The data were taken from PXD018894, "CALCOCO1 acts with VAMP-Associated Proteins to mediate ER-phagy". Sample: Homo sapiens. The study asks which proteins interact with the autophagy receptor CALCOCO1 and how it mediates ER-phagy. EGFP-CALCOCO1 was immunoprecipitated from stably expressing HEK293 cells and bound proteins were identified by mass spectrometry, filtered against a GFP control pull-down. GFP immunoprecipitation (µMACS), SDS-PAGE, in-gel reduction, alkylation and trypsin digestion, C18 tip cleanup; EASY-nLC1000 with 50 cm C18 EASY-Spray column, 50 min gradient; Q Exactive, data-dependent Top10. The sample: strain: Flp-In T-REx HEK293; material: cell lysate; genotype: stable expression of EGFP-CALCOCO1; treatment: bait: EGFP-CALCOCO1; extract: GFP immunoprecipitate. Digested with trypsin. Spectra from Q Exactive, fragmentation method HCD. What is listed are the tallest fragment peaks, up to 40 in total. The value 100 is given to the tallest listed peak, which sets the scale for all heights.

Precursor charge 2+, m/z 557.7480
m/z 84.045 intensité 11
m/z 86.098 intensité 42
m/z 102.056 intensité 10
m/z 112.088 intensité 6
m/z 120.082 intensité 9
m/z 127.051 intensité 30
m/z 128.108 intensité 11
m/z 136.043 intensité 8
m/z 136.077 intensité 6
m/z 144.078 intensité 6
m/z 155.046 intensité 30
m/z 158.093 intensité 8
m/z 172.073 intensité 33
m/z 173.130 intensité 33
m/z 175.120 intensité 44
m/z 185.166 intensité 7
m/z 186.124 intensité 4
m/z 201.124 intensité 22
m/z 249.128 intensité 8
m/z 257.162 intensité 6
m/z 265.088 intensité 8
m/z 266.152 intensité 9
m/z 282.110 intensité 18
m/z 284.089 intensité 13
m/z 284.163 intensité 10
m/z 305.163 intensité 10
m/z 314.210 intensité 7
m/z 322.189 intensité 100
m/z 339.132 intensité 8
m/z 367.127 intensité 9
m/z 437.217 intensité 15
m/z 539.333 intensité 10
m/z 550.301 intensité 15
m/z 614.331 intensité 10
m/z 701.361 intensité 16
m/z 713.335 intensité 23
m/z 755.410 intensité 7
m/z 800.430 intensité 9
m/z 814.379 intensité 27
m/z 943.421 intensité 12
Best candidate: GNETM(+31.99)LDFR [90%]
Modified residues: dioxidation on M5; Calculated mass: 1113.4761 Da; Precursor mass error: +4.8 ppm; Intensity explained: 63%; Cleavages seen: 7 of 8; Source protein: Transcription initiation factor TFIID subunit 5 (TAF5, Q15542); Residues: 293-301; Organism: Homo sapiens; Neutral mass: 1113.481 Da
Peak identities: y2 at 322.19, y1 at 175.12, imm(L/I) at 86.10, b2 at 172.07, b2-NH3 at 155.05, y6 at 814.38, y5 at 713.34, y3 at 437.22, y4 at 550.30, b3-NH3 at 284.09, y7 at 943.42, imm(E-H2O) at 84.05, imm(E) at 102.06, y2-NH3 at 305.16, imm(F) at 120.08, internal TM(+31.99) at 265.09, y1-NH3 at 158.09, imm(R-NH3) at 112.09, a2 at 144.08